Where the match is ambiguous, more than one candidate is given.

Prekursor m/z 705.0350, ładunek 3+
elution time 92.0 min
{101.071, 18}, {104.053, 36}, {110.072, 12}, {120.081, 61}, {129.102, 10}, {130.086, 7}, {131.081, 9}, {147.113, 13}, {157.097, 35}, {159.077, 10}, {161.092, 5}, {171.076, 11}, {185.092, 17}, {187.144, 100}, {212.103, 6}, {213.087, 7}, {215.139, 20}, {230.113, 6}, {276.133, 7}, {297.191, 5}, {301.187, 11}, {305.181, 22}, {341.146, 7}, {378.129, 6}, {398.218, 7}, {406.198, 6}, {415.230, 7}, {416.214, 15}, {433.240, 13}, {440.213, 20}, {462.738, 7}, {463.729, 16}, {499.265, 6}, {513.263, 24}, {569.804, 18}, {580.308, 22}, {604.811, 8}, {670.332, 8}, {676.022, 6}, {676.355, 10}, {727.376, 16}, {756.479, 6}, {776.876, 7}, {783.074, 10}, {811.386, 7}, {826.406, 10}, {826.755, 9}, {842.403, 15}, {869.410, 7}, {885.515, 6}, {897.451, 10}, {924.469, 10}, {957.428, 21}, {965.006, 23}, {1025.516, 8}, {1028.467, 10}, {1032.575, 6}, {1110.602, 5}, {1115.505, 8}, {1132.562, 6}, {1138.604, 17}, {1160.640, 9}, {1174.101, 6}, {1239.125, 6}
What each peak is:
imm. F 120.081
y1-H2O 129.102
y1-NH3 130.086
y1 147.113
a2 157.097
b2 185.092
int GAF 276.133
y3 301.187
y19+++ 676.022
y19+++ isotope 676.355
y7 756.479
y8 885.515
y18++ 965.006
y9 1032.575
y11 1160.640
Proposed sequence: SPPESLNDLGAFESLRVPGK (90%)
Mods: none; Calculated mass: 2112.0851 Da; Precursor mass error: -0.9 ppm; Explained intensity: 26%; Cleavages seen: 8 of 19; Protein: Syndetin (Vps50, Q8CI71); Measured neutral mass: 2112.083 Da

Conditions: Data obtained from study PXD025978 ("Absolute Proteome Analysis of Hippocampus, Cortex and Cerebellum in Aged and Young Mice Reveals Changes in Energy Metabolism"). Organism: Mus musculus. Conditions of this sample: strain: C57BL/10J; extract: SDS lysate, MED FASP LysC and trypsin digest. Protein cleavage by trypsin. Fragmentation by HCD; spectra measured on Q Exactive HF.